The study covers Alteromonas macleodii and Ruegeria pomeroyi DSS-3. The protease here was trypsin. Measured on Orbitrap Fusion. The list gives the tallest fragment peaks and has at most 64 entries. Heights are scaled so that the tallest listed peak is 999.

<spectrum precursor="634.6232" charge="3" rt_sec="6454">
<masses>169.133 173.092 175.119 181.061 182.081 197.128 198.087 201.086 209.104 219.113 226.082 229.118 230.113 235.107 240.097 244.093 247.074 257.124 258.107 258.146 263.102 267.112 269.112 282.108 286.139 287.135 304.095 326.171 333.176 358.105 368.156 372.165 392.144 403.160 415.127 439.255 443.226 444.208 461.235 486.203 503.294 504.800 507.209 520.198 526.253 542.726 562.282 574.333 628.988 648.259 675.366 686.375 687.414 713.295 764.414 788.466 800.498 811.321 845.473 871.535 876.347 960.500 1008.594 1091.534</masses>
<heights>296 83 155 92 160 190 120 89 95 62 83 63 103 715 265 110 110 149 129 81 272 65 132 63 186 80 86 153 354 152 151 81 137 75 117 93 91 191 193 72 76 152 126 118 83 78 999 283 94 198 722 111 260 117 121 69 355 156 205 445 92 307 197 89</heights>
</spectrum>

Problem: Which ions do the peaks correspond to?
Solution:
| m/z | ion |
|---|---|
| 230.113 | internal TQ |
| 235.107 | a2 |
| 240.097 | internal EQ-H2O |
| 247.074 | internal MD |
| 257.124 | internal QQ |
| 258.107 | internal EQ |
| 258.146 | y2-H2O |
| 263.102 | b2 |
| 286.139 | internal DGL |
| 287.135 | internal TQG |
| 304.095 | internal MDG |
| 333.176 | y3 |
| 392.144 | b3 |
| 443.226 | y4-H2O |
| 444.208 | y4-NH3 |
| 461.235 | y4 |
| 520.198 | b4 |
| 562.282 | y5 |
| 648.259 | b5 |
| 675.366 | y6 |
| 811.321 | b6 |
| 845.473 | y8 |
| 960.500 | y9 |
| 1091.534 | y10 |

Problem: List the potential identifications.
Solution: DFEQQYMDGLITQGEK (0.99)

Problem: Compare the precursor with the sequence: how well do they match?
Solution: Theory gives m/z 634.6244; the error is then -1.9 ppm.

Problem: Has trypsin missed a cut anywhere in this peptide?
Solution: Zero missed sites.

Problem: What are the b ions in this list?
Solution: b2, b3, b4, b5 and b6.